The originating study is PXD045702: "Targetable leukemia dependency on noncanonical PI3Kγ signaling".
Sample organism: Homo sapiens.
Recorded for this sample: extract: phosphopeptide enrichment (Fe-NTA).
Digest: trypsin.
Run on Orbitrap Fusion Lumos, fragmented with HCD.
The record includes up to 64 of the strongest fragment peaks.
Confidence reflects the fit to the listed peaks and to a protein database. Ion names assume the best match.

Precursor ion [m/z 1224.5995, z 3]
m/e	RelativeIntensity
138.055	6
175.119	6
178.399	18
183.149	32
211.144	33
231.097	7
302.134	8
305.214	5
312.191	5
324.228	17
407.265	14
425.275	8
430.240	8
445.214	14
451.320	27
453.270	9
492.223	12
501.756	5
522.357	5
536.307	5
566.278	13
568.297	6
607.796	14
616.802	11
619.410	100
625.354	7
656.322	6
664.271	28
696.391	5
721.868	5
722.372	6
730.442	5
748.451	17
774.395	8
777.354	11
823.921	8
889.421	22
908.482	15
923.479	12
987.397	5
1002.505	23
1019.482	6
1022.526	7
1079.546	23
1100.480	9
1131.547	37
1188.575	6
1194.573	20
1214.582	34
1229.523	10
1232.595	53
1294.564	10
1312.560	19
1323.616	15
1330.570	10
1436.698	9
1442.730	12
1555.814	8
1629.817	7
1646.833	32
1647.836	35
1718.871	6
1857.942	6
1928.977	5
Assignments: y3 = 619.41 | b8-H3PO4 = 1232.60 | b7-H3PO4 = 1131.55 | y12 M+1 = 1647.84 | int. PL = 211.14 | int. PL-CO = 183.15 | y12 = 1646.83 | y1 = 451.32 | b6-H3PO4 = 1002.51 | y7 = 1079.55 | b5-H3PO4 = 889.42 | y8 = 1194.57 | b8-H2O = 1312.56 | int. PLL = 324.23 | y4 = 748.45 | y9 = 1323.62 | y5 = 908.48 | b5-H3PO4++ = 445.21 | b7-H3PO4++ = 566.28 | b10-H3PO4 = 1442.73 | b8-H3PO4++ = 616.80 | b7 = 1229.52 | b8 = 1330.57 | int. PILE = 453.27 | y10 = 1436.70 | b6 = 1100.48 | b11-H3PO4 = 1555.81 | b4-H3PO4 = 774.40 | y12++ = 823.92 | int. TEA = 302.13 | int. TPLL = 425.28 | int. ET = 231.10 | y6 = 1022.53 | int. PLLTEA = 625.35 | y12-NH3 = 1629.82 | int. PILED = 568.30 | b10-H3PO4++ M+1 = 722.37 | b5 = 987.40 | y2 = 522.36 | int. TPL = 312.19 | b10-H3PO4++ = 721.87 | b6-H3PO4++ = 501.76 | whole tag = 305.21 | y4-H2O = 730.44
Assignment: [+42.0106]-S[+79.9663]DK[+304.2071]DDIETPLLTEAAPILEDGNC[+57.0215]EPAK[+304.2071]
Match probability: 99%
Chemical formula: C142[13C]14H254N33[15N]4O59PS | Calculated mass: 3670.7822 Da | Precursor mass error: -1.5 ppm | Share of listed intensity explained: 77% | Order not shown by the fragments: S1-D5, P9-A15, P16-I17